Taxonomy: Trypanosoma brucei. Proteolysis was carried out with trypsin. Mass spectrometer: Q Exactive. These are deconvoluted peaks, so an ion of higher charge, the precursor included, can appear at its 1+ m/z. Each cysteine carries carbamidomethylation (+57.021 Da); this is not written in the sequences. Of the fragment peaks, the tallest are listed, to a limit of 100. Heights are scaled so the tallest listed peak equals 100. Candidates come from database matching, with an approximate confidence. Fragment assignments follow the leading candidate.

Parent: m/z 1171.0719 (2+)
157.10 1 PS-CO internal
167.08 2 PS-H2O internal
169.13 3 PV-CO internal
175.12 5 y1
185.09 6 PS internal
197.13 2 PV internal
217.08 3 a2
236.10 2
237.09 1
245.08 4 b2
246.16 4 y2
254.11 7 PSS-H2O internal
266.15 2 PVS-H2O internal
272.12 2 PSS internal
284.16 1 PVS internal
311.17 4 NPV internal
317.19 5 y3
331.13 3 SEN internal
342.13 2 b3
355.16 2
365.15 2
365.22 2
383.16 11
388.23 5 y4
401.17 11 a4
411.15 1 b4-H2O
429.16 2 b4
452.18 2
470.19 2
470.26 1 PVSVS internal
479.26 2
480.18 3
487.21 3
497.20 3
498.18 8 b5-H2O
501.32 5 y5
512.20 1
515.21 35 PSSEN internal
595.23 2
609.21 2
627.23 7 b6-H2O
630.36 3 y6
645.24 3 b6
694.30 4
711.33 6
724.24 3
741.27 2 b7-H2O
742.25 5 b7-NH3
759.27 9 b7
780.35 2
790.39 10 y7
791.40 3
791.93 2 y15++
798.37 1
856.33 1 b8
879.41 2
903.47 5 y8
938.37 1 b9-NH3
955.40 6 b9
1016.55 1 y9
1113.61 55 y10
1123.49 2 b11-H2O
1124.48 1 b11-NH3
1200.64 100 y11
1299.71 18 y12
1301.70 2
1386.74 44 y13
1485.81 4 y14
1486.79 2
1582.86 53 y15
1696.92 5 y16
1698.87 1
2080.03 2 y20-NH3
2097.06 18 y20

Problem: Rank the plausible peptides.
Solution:
  DEPSSENPVSVSPLLCELAAAR	firm

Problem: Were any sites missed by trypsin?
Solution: No site was missed.

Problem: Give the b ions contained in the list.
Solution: b2, b3, b4, b6, b7, b8 and b9.

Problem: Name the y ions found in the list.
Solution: y1, y2, y3, y4, y5, y6, y7, y8, y9, y10, y11, y12, y13, y14, y15, y16 and y20.